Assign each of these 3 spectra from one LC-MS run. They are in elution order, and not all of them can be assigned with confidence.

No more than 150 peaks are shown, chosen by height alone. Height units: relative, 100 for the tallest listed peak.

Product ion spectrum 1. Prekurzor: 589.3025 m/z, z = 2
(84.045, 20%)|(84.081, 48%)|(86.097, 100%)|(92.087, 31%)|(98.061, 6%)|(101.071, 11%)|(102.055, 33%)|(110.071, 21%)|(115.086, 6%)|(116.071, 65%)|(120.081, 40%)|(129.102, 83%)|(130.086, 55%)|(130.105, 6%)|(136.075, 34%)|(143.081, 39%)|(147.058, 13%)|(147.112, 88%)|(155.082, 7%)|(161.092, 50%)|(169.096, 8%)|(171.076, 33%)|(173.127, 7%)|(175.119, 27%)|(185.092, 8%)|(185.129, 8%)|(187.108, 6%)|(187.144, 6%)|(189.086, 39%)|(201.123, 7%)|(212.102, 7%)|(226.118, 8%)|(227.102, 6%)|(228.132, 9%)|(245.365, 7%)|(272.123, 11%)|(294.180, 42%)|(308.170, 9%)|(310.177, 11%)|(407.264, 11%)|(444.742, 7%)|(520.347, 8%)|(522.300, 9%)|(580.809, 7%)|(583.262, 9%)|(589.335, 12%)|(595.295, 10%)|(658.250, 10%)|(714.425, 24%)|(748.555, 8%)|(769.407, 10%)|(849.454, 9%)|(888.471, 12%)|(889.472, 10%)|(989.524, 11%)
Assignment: STTC(pam)GHLIFK, probability 90%
Formula: C52H84N14O15S; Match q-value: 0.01; Precursor neutral mass: 1176.590 Da; Order taken from the database: S1-T2, G5-H6
What each peak is: immonium K-NH3 = 84.081, immonium L/I = 86.097, immonium H = 110.071, immonium F = 120.081, y1-H2O = 129.102, y1-NH3 = 130.086, y1-H2O isotope = 130.105, y1 = 147.112, a2 = 161.092, b2-H2O = 171.076, b2 = 189.086, b3-H2O = 272.123, y2 = 294.180, int GHL = 308.170, y3 = 407.264, y7++ = 444.742, y4 = 520.347, y6 = 714.425, y7 = 888.471, y7 isotope = 889.472, y8 = 989.524

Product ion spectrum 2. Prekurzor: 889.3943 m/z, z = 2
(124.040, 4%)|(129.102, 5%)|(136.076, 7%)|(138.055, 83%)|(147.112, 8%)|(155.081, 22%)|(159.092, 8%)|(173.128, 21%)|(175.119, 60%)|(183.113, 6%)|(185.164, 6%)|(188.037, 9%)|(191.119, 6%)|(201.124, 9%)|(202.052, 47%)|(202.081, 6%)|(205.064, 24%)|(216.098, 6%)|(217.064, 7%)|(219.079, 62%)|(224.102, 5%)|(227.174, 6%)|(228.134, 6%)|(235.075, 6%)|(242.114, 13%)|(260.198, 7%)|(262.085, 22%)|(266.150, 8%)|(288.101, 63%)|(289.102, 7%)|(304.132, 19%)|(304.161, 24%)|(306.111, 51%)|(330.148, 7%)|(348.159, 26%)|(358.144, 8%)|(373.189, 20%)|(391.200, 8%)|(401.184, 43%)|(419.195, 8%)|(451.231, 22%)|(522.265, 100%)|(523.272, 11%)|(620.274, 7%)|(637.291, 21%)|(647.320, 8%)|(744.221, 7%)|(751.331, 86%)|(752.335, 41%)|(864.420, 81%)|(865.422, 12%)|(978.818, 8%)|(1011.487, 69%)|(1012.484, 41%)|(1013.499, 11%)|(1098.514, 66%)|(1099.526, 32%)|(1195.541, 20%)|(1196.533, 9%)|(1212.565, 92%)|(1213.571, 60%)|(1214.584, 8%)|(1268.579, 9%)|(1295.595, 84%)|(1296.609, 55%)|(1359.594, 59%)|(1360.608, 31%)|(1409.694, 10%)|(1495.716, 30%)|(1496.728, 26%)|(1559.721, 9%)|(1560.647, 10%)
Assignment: SMSIM(ox)NSFINDAFER, probability 75%
Precursor neutral mass: 1776.774 Da
What each peak is: int SI-CO = 173.128, y1 = 175.119, int SI-H2O = 183.113, int SI = 201.124, int NS = 202.081, b2 = 219.079, int IN = 228.134, int M(ox)N = 262.085, b3-H2O = 288.101, b3-H2O isotope = 289.102, y2 = 304.161, b3 = 306.111, int SIM(ox)-H2O = 330.148, int SIM(ox) = 348.159, a4 = 391.200, b4-H2O = 401.184, b4 = 419.195, y3 = 451.231, y4 = 522.265, y4 isotope = 523.272, y5 = 637.291, y6 = 751.331, y6 isotope = 752.335, y7 = 864.420, y7 isotope = 865.422, y8 = 1011.487, y8 isotope = 1012.484, y9 = 1098.514, y9 isotope = 1099.526, y10-NH3 = 1195.541, y10 = 1212.565, y10 isotope = 1213.571, y10 2nd isotope = 1214.584, y11-CH4SO = 1295.595, y11-CH4SO isotope = 1296.609, y11 = 1359.594, y11 isotope = 1360.608, y13-CH4SO = 1495.716, y13-CH4SO isotope = 1496.728, y13 = 1559.721

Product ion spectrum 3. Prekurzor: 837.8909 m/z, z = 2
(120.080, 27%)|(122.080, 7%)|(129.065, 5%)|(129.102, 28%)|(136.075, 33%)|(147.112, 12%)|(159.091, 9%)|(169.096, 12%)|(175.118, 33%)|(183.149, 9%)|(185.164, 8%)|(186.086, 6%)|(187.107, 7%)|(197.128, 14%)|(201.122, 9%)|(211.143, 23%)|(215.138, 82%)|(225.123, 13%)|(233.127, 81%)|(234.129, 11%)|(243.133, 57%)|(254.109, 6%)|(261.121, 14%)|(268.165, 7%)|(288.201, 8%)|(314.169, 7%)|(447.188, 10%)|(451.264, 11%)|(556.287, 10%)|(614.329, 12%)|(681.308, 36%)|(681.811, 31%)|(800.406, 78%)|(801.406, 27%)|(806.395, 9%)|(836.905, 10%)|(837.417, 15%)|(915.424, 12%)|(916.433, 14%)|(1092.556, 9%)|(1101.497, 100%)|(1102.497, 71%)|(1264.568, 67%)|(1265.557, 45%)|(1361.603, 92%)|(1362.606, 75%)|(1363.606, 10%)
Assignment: no reliable match
Precursor neutral mass: 1673.767 Da

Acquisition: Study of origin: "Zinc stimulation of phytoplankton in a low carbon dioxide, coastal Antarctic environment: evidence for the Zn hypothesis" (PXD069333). Sample details: organism: marine phytoplankton community (marine metagenome); material: seawater particulate biomass on GFF filter; setting: coastal Antarctic surface ocean, shipboard incubation; treatment: iron + zinc. The digestion used trypsin. What were the spectra measured on? Orbitrap Fusion.